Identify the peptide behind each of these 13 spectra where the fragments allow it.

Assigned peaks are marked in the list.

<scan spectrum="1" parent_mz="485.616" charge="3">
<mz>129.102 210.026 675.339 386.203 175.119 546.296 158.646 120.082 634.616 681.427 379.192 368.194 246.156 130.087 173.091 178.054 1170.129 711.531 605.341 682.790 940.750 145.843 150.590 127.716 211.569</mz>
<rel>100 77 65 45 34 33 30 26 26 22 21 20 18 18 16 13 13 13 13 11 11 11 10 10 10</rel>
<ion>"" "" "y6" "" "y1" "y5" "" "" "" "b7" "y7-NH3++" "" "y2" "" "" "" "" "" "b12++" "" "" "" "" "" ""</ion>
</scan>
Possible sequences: {"VKVLPSGVESNVAR": "90%"}
Elemental formula: C63H111N19O20
Monoisotopic mass: 1453.8253 Da
Backbone bonds with an ion: 5 of 13
Order not shown by the fragments: V1-G7, S10-V12

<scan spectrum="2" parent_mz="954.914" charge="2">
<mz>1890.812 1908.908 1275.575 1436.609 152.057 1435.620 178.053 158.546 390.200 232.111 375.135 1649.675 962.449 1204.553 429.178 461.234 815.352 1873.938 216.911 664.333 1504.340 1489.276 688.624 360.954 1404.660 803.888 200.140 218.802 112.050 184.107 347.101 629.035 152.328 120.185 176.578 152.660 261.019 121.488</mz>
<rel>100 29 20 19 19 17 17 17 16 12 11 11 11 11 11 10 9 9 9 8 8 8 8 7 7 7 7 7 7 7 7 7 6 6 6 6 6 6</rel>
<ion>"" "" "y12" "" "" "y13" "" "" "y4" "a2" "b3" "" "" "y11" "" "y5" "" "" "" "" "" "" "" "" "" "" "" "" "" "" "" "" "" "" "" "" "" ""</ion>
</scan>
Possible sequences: {"QMDVC[Carbamidomethyl]ADVC[Carbamidomethyl]QQIAGGEK": "90%"}
Elemental formula: C75H125N23O29S3
Monoisotopic mass: 1907.8176 Da
Backbone bonds with an ion: 6 of 16
Order not shown by the fragments: Q1-D3, D7-I12, G14-K17

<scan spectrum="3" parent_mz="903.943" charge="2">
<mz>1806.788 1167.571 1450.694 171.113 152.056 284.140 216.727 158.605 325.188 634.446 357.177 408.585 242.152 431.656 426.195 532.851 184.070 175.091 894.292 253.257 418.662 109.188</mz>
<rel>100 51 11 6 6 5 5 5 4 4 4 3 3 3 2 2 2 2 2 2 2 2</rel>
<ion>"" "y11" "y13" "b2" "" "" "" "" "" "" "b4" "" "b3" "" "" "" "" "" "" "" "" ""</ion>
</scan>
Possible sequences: {"AVADPWPGAFSYVGNQK": "90%"}
Elemental formula: C84H119N21O24
Monoisotopic mass: 1805.8737 Da
Backbone bonds with an ion: 4 of 16
Order not shown by the fragments: A1-V2, P5-W6, P7-K17

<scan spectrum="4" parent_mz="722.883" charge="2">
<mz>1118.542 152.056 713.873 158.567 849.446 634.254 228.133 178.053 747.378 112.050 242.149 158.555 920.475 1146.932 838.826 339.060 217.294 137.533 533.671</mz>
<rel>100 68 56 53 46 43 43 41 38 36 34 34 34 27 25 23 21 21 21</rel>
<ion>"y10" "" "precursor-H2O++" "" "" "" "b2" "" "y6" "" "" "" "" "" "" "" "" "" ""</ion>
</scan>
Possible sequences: {"QVVSGLNEAQLMR": "90%"}
Elemental formula: C60H105N19O20S
Monoisotopic mass: 1443.7504 Da
Backbone bonds with an ion: 3 of 12
Order not shown by the fragments: Q1-V2, S4-N7, E8-R13

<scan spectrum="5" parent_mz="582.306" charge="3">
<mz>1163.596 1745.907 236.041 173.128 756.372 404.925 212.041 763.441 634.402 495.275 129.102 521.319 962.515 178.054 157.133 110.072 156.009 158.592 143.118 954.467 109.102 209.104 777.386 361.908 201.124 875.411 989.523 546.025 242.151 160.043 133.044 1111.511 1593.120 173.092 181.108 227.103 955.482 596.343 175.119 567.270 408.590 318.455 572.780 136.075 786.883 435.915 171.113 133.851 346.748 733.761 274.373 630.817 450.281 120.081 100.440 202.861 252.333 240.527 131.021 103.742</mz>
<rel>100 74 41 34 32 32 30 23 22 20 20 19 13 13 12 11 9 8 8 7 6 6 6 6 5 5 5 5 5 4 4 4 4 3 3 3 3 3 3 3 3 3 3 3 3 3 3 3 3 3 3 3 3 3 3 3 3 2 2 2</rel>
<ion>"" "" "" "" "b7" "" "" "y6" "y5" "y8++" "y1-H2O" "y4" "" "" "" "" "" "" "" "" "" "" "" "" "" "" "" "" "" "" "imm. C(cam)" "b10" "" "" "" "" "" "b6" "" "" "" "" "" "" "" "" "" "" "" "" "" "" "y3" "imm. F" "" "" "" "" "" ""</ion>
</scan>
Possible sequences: {"[Gln->pyro-Glu]-QGLKVSC[Carbamidomethyl]PEEIAFRK": "90%"}
Elemental formula: C77H125N21O23S
Monoisotopic mass: 1743.8978 Da
Backbone bonds with an ion: 6 of 14
Order not shown by the fragments: Q1-S6, P8-E9, F13-K15

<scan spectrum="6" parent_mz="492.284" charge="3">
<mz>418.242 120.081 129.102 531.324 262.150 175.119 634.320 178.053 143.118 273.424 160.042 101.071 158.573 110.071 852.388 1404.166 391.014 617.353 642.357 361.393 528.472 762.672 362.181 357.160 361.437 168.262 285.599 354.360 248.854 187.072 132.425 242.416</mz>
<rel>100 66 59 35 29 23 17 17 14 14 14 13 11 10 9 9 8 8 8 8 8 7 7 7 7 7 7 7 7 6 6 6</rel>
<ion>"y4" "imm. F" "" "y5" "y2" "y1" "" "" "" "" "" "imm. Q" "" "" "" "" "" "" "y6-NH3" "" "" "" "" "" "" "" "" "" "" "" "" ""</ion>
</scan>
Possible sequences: {"LDKFIAQQLGVSR": "90%"}
Elemental formula: C66H111N19O19
Monoisotopic mass: 1473.8304 Da
Backbone bonds with an ion: 4 of 12
Order not shown by the fragments: L1-Q8, G10-V11

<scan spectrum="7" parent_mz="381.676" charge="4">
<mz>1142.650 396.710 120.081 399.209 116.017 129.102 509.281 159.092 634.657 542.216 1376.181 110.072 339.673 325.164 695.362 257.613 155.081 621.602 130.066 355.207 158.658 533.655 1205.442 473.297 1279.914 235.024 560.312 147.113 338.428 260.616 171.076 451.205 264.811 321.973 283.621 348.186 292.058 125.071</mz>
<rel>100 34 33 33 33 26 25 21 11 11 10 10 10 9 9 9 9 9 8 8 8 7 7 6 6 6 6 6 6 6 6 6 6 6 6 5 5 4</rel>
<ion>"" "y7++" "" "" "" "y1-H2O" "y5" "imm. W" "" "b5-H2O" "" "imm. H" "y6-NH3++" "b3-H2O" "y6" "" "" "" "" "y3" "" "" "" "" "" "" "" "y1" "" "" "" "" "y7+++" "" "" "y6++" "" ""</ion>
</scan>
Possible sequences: {"EGRGC[Carbamidomethyl]DGPWGPHAK": "90%"}
Elemental formula: C64H94N22O20S
Monoisotopic mass: 1522.6735 Da
Backbone bonds with an ion: 5 of 13
Order not shown by the fragments: E1-G7, G10-P11, H12-A13

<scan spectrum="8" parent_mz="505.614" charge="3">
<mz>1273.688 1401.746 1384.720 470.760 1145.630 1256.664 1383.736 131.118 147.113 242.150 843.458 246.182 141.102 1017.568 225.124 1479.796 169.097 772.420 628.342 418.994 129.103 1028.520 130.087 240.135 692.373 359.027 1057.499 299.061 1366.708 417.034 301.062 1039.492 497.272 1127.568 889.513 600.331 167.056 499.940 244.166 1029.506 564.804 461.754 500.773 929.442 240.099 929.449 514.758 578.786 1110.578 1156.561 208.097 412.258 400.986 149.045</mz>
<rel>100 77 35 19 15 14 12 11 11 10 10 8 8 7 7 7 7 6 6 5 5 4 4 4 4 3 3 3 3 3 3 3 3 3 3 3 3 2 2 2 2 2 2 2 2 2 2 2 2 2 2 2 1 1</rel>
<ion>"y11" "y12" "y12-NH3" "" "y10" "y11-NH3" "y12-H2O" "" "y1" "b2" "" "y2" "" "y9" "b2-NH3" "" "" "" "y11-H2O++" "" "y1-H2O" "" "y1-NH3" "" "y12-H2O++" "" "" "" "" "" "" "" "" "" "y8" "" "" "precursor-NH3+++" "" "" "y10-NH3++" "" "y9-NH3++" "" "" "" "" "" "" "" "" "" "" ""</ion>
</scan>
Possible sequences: {"IQQQQRETSAVVK": "99%"}
Elemental formula: C63H111N21O22
Monoisotopic mass: 1513.8213 Da
Backbone bonds with an ion: 7 of 12
Order not shown by the fragments: R6-V11

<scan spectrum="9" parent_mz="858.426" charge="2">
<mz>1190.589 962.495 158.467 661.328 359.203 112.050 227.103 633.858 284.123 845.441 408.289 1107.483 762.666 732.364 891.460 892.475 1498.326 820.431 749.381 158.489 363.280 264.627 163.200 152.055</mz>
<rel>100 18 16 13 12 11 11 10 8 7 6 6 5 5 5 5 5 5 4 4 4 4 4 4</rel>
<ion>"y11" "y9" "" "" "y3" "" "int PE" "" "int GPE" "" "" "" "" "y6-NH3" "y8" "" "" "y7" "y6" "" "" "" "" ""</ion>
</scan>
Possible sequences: {"ELGPEPMAAAYVQPSR": "90%"}
Elemental formula: C75H118N20O24S
Monoisotopic mass: 1714.8349 Da
Backbone bonds with an ion: 6 of 15
Order not shown by the fragments: E1-E5, P6-M7, Y11-Q13, P14-R16

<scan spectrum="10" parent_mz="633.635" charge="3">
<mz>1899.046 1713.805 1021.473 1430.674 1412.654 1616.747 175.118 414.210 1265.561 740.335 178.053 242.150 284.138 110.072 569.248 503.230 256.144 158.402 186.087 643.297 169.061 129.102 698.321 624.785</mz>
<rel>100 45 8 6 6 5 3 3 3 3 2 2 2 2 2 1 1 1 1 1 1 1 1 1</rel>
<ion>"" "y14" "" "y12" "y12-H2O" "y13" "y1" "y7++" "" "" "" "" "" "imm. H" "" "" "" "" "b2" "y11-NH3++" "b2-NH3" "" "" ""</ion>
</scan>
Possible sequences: {"ANPWQQFAETHNKGDR": "90%"}
Elemental formula: C82H119N27O26
Monoisotopic mass: 1897.8820 Da
Backbone bonds with an ion: 5 of 15
Order not shown by the fragments: A1-N2, Q5-E9, T10-D15

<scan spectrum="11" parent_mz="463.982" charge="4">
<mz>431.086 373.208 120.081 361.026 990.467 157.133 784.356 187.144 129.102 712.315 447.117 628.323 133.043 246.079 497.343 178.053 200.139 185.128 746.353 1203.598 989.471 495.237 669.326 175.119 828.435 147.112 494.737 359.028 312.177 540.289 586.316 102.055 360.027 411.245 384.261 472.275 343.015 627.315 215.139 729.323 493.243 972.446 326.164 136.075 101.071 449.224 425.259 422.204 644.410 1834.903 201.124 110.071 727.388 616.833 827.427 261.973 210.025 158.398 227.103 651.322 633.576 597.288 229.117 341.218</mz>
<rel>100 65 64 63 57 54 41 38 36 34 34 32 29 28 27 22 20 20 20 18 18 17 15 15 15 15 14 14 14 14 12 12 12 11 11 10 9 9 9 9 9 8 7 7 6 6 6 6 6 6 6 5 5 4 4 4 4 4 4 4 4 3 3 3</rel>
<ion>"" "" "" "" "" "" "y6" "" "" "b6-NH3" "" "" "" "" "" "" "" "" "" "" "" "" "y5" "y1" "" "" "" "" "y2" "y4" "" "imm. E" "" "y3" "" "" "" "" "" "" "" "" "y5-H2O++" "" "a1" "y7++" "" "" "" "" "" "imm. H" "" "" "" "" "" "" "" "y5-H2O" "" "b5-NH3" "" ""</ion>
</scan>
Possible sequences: {"QDEKLDINIDEEVHR": "90%"}
Elemental formula: C77H125N23O30
Monoisotopic mass: 1851.8963 Da
Backbone bonds with an ion: 7 of 14
Order not shown by the fragments: Q1-N8

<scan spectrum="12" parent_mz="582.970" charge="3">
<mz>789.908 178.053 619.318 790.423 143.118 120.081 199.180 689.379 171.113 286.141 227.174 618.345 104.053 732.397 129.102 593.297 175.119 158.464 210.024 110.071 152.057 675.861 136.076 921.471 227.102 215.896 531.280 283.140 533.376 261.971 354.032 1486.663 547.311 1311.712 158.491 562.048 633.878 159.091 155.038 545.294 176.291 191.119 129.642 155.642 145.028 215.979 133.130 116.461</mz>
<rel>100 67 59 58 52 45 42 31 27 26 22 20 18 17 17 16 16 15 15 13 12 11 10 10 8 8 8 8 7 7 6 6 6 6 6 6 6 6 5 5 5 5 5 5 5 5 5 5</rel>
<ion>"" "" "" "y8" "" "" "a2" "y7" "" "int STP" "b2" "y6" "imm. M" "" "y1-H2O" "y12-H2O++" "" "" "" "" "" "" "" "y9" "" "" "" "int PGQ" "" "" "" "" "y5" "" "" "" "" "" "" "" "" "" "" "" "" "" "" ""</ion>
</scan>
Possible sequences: {"ILESTPGQMTAAVDVSK": "90%"}
Elemental formula: C74H127N19O27S
Monoisotopic mass: 1745.8870 Da
Backbone bonds with an ion: 6 of 16
Order not shown by the fragments: E3-Q8, V13-K17

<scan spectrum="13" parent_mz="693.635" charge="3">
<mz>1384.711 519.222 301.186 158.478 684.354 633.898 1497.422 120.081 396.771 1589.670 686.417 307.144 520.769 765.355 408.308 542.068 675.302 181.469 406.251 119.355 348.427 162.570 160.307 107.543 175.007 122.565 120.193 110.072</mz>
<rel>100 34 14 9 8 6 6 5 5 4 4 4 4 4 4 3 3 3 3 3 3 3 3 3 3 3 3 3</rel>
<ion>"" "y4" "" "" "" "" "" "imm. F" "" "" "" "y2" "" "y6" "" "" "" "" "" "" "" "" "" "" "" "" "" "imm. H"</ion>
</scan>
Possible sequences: {"HVANM[Oxidation]ENANSTEFVPDC[Carbamidomethyl]K": "60%"}

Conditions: Source species: Escherichia coli. The study asks which proteins localize E. coli mRNAs to the cell poles. Polar transcripts tagged with MS2 binding sites, or an untagged binding-site control, were expressed in a minicell-producing strain. Proteins bound to MS2-GFP were pulled down from purified minicells with anti-GFP and identified by LC-MS/MS. Digestion enzyme: trypsin. The mass spectrometer was Q Exactive Plus. Fragment peaks have been charge-reduced to 1+ wherever their charge could be determined.